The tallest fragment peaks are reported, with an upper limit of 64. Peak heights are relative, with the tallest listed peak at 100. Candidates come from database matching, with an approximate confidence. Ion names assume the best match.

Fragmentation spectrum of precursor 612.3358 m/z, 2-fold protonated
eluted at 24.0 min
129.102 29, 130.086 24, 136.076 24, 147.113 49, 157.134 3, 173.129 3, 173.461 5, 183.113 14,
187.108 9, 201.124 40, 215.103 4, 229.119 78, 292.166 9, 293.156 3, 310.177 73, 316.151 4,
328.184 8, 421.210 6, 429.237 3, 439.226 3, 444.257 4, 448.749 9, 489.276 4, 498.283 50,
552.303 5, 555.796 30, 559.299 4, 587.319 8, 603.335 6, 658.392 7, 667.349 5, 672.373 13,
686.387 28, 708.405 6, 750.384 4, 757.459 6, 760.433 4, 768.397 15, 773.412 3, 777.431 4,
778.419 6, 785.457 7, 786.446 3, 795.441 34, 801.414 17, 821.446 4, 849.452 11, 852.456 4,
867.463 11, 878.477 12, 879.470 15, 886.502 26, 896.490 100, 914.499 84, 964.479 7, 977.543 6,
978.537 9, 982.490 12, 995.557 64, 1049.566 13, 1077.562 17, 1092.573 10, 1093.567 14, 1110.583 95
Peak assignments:
- 147.113: y1
- 310.177: y2
- 439.226: y3
- 552.303: y4
- 708.405: y5
- 795.441: y6
- 896.490: y7
- 448.749: y7++
- 995.557: y8
- 498.283: y8++
- 1110.583: y9
- 555.796: y9++
- 229.119: b2
- 429.237: b4
- 672.373: b6
- 785.457: b7
- 914.499: b8
- 1077.562: b9
- 129.102: y1-H2O
- 130.086: y1-NH3
- 292.166: y2-H2O
- 421.210: y3-H2O
- 777.431: y6-H2O
- 778.419: y6-NH3
- 878.477: y7-H2O
- 879.470: y7-NH3
- 977.543: y8-H2O
- 978.537: y8-NH3
- 489.276: y8-H2O++
- 1092.573: y9-H2O
- 1093.567: y9-NH3
- 201.124: a2
- 757.459: a7
- 886.502: a8
- 1049.566: a9
- 603.335: precursor-H2O++
- 187.108: DV-CO internal
- 215.103: DV internal
- 316.151: DVT internal
- 444.257: VTSR internal
- 136.076: immonium Y
Potential peptides: {"IDVTSRLEYK": 0.99}
PTMs: none
Elemental formula: C54H90N14O18
Error: +1.1 ppm
Bonds covered: 9 of 9
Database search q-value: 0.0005
Precursor neutral mass: 1222.657 Da
Residues whose order the peaks leave open: none

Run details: The specimen is from Fusobacterium nucleatum subsp. nucleatum ATCC 23726. The sample: strain: ATCC 23726. Protease for the digest: trypsin. The spectra come from Orbitrap Fusion, and fragmentation was by HCD.